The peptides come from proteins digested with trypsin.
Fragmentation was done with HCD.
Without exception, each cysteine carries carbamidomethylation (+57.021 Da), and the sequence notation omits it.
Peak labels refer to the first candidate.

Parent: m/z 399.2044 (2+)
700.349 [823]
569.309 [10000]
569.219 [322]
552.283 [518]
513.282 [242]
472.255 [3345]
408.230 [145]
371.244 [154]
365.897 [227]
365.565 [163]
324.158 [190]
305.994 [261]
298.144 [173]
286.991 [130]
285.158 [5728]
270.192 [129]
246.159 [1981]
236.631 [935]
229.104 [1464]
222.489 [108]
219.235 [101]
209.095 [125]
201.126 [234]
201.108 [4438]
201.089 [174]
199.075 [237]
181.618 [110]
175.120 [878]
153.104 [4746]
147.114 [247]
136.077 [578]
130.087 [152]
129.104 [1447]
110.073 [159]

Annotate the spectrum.
  175.120 y1
  246.159 y2
  472.255 y4
  236.631 y4^2+
  569.309 y5
  285.158 y5^2+
  700.349 y6
  229.104 b2
  552.283 y5-NH3
  201.108 a2
  201.089 internal EA
  298.144 internal PEA
  324.158 internal PPE

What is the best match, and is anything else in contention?
- PMPPEAR, 98%

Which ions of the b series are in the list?
b2.

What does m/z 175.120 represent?
The identity of the m/z 175.120 peak is y1: the last residue (R), charge 1+.

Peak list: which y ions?
y1, y2, y4, y5 and y6.

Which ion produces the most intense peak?
At m/z 569.309: y5, corresponding to the last 5 residues (PPEAR), charge 1+.